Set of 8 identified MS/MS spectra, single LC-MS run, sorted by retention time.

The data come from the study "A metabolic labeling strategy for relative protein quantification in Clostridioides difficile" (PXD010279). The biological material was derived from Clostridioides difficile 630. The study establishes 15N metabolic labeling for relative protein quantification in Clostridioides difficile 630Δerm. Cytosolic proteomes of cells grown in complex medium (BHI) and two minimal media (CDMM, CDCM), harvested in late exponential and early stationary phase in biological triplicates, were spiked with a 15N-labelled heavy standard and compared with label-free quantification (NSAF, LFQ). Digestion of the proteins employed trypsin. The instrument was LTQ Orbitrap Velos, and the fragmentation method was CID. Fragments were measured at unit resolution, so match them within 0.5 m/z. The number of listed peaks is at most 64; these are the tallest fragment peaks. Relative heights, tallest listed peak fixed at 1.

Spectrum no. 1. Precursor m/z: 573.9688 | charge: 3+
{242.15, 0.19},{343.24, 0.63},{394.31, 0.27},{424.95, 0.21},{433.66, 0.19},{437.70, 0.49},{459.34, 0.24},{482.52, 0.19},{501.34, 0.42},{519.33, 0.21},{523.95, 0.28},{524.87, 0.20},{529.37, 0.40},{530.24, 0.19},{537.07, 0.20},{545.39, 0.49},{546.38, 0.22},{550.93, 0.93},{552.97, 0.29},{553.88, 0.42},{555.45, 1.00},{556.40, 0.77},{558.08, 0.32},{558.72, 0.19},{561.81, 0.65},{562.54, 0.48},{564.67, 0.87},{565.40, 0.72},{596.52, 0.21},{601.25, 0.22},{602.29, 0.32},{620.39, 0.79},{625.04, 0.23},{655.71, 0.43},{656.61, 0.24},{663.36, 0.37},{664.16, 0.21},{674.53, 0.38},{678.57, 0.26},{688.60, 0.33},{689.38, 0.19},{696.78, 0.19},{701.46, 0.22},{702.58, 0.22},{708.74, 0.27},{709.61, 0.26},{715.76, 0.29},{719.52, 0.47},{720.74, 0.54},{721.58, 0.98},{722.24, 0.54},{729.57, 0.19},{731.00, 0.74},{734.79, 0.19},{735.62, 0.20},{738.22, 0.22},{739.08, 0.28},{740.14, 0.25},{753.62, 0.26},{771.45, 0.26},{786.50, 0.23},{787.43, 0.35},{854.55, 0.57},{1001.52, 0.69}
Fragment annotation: y4+ = 519.33, y5+ = 620.39, y6+ = 719.52, y7++ = 433.66, b2+ = 242.15, b8+ = 854.55, b9+ = 1001.52, b9++ = 501.34, b10++ = 550.93, b11++ = 601.25, y6-H2O+ = 701.46
Interpretation: LQLVGDDLFVTNTER - 0.90

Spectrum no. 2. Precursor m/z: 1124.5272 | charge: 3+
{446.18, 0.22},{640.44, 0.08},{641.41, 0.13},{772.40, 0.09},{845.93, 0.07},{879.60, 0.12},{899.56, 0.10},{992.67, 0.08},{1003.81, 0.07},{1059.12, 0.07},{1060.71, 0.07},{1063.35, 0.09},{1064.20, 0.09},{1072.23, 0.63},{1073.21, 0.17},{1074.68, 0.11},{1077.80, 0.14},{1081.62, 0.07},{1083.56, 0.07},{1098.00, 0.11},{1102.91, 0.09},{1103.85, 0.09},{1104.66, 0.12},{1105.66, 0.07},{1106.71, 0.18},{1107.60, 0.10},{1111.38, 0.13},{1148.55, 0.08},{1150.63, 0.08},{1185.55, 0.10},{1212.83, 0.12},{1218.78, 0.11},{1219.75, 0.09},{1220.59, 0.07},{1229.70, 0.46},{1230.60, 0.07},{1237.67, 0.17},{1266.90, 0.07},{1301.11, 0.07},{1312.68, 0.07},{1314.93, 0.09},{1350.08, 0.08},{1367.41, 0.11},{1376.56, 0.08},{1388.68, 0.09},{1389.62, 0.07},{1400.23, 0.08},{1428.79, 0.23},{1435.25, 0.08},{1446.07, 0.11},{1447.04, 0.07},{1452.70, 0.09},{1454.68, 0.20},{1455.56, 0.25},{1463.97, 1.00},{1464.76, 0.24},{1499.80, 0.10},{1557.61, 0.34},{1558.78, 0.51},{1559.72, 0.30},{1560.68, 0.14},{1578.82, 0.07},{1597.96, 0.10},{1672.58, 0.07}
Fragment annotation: y7+ = 899.56, y11+ = 1388.68, y18++ = 1072.23, y20++ = 1185.55, y23++ = 1350.08, y25++ = 1463.97, b7+ = 772.40, b11+ = 1229.70, b15+ = 1597.96, b18++ = 992.67, b24++ = 1367.41, b11+ M+1 = 1230.60, y11+ M+1 = 1389.62
Interpretation: DKNSVEVTENLPTAVQEENFDIMEYTNNK - 0.90

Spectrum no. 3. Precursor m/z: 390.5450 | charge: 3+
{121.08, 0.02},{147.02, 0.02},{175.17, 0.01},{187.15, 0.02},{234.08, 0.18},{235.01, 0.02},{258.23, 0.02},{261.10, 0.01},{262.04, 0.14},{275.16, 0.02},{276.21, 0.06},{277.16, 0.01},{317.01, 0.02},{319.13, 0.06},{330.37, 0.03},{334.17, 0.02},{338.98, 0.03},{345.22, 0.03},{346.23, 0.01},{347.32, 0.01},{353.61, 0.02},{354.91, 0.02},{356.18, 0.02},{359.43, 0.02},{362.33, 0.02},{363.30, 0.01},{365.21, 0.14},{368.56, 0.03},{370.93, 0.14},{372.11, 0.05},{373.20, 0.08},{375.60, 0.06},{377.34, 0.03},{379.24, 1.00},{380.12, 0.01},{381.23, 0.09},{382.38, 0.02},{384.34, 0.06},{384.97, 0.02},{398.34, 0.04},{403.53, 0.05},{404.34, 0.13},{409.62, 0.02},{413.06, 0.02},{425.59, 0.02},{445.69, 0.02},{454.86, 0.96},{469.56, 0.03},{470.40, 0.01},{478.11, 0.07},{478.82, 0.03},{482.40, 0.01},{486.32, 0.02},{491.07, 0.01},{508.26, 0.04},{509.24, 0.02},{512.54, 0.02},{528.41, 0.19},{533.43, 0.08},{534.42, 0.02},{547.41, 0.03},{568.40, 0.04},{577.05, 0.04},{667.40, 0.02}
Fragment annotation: y1+ = 147.02, y2+ = 276.21, y5+ = 667.40, y6++ = 398.34, y7++ = 454.86, y8++ = 528.41, b2+ = 262.04, a2+ = 234.08
Interpretation: NFLKDYLEK - 0.99

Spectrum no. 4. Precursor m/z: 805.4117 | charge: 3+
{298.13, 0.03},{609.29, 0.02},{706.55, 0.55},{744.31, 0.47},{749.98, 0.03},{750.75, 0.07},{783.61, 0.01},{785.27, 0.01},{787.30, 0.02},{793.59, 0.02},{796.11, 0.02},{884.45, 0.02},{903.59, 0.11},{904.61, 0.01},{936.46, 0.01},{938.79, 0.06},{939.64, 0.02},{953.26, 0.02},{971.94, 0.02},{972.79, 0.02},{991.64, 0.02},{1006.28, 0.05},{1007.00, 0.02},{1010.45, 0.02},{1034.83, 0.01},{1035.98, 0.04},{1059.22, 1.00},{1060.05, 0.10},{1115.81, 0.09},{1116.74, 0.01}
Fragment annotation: y16++ = 903.59, y18++ = 1010.45, y19++ = 1059.22, y20++ = 1115.81, y20+++ = 744.31, b3+ = 298.13, y19+++ or b7+ = 706.55
Interpretation: AILPDVPMVGVFDTAFHQTMPK - 0.90

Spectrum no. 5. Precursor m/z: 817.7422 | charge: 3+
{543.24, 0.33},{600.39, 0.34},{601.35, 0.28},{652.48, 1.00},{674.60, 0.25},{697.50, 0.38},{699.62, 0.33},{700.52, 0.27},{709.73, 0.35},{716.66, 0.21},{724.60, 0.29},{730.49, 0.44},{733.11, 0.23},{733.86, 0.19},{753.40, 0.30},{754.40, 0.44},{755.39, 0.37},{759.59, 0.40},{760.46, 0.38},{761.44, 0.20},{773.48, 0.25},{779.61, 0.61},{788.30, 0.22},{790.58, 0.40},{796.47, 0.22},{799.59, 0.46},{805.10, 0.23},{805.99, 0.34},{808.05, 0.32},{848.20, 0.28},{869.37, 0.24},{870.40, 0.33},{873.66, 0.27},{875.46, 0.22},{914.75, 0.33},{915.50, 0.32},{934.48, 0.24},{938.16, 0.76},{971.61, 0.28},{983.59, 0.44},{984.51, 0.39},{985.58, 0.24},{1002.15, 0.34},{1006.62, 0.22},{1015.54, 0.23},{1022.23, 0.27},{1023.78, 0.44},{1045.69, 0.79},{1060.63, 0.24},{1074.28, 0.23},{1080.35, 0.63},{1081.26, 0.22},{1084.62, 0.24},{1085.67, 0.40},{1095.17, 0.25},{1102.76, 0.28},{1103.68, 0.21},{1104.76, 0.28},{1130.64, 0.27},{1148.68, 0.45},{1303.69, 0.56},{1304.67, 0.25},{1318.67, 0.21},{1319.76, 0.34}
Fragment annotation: y8+ = 875.46, y9+ = 1006.62, y12+ = 1303.69, y12++ = 652.48, y14++ = 759.59, y16++ = 873.66, y17++ = 938.16, y18++ = 1002.15, y19++ = 1045.69, y19+++ = 697.50, y20++ = 1095.17, y21+++ = 779.61, b8+ = 934.48, b10+ = 1148.68, b20++ = 1104.76, b10-H2O+ = 1130.64, y12+ M+1 = 1304.67
Interpretation: DFVSKELDTLPAEMDKTGVMPK - 0.99

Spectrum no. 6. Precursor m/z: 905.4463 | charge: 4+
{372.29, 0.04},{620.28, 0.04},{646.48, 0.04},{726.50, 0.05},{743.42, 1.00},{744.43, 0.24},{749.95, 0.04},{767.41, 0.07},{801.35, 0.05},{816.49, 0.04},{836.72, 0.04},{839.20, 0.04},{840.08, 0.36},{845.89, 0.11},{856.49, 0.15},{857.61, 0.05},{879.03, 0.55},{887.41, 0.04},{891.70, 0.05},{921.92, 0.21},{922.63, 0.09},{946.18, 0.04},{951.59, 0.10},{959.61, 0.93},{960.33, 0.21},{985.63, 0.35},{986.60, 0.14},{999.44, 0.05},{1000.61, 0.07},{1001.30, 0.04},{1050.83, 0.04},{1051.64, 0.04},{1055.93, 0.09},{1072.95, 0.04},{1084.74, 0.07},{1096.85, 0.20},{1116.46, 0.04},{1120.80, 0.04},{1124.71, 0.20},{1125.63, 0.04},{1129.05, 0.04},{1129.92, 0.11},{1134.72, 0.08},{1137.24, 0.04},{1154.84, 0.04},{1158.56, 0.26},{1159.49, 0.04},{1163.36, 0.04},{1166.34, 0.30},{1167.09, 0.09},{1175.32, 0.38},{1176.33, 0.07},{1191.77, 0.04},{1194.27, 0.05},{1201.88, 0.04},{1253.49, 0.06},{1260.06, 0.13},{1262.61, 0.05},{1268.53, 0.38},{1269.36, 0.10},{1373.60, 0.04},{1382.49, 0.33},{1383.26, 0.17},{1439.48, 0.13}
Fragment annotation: y6+ = 646.48, y7+ = 743.42, y7++ = 372.29, y8+ = 856.49, y9+ = 985.63, y10+ = 1084.74, y14++ = 816.49, y26+++ = 951.59, y30+++ = 1129.92, b5+ = 620.28, b6+ = 767.41, b10+ = 1163.36, b11+ = 1262.61, b20++ = 1124.71, b21++ = 1175.32, b22++ = 1268.53, b24++ = 1382.49, b21-H2O++ = 1166.34, y7+ M+1 = 744.43, y8+ M+1 = 857.61
Interpretation: TMEEEFPEGLVFTHPEGGLFTWVELPSNLNAK - 0.90

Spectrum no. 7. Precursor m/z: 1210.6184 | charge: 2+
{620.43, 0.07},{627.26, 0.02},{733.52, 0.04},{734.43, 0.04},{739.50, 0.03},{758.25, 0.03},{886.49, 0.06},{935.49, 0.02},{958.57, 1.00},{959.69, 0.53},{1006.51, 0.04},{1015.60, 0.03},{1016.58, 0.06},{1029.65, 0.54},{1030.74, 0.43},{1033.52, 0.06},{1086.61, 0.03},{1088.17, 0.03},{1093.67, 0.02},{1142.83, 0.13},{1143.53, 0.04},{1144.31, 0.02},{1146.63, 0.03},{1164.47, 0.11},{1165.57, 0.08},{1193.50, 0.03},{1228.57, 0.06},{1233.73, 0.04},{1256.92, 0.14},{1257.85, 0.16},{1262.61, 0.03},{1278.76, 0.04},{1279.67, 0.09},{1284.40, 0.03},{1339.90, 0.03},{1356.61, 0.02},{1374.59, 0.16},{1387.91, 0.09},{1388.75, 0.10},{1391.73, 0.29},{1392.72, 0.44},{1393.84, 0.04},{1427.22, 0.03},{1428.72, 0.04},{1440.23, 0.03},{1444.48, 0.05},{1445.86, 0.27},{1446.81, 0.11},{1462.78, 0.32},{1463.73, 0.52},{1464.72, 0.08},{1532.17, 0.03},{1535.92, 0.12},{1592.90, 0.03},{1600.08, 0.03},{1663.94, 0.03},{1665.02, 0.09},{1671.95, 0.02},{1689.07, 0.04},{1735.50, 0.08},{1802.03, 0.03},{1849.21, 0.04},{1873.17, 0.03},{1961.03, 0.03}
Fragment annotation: y6+ = 620.43, y7+ = 733.52, y10+ = 958.57, y11+ = 1029.65, y12+ = 1142.83, y13+ = 1256.92, y14+ = 1387.91, y16+ = 1663.94, b9+ = 886.49, b10+ = 1033.52, b11+ = 1164.47, b12+ = 1278.76, b13+ = 1391.73, b14+ = 1462.78, b8-H2O+ = 739.50, b10-H2O+ = 1015.60, b10-NH3+ = 1016.58, b11-H2O+ = 1146.63, b13-NH3+ = 1374.59, b14-NH3+ = 1445.86, y10+ M+1 = 959.69, y11+ M+1 = 1030.74, b11+ M+1 = 1165.57, b14-NH3+ M+1 = 1446.81
Interpretation: VTGAEDLAEFMNIAPGALAFVGAR - 0.90

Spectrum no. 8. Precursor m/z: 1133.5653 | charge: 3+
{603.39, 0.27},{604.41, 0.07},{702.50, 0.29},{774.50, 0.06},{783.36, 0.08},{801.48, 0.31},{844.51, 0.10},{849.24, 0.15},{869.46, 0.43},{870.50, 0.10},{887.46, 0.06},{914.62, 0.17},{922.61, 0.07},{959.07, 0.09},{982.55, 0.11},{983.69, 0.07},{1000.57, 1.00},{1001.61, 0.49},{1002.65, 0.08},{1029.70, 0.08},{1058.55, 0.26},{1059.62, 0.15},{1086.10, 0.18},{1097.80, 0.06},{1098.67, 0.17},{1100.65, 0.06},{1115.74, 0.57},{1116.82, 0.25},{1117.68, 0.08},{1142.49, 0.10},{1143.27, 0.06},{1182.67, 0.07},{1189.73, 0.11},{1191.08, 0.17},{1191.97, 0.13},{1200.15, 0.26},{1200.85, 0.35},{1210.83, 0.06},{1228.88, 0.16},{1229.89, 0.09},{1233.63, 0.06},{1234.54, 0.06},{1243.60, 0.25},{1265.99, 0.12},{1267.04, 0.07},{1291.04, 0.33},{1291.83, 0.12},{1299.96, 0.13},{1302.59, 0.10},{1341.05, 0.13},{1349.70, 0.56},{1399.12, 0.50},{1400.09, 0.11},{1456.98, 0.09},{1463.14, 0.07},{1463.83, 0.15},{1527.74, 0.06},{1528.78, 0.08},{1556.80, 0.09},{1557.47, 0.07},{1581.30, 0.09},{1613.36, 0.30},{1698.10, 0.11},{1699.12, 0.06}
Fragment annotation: y5+ = 603.39, y6+ = 702.50, y7+ = 801.48, y8+ = 914.62, y9+ = 1001.61, y10+ = 1115.74, y11+ = 1228.88, y13+ = 1456.98, y17++ = 959.07, y23++ = 1265.99, b8+ = 869.46, b9+ = 1000.57, b17++ = 922.61, b19++ = 1029.70, b20++ = 1086.10, b24++ = 1299.96, b26++ = 1399.12, b28++ = 1527.74, y10-NH3+ = 1098.67, y11-H2O+ = 1210.83, b9-H2O+ = 982.55, b16-H2O++ = 849.24, b24-H2O++ = 1291.04, y5+ M+1 = 604.41, b8+ M+1 = 870.50, y9+ M+1 = 1002.65, y10+ M+1 = 1116.82, y11+ M+1 = 1229.89
Interpretation: LPEGIEMVMPGDNVTMEVDLINSIVVEEGLR - 0.90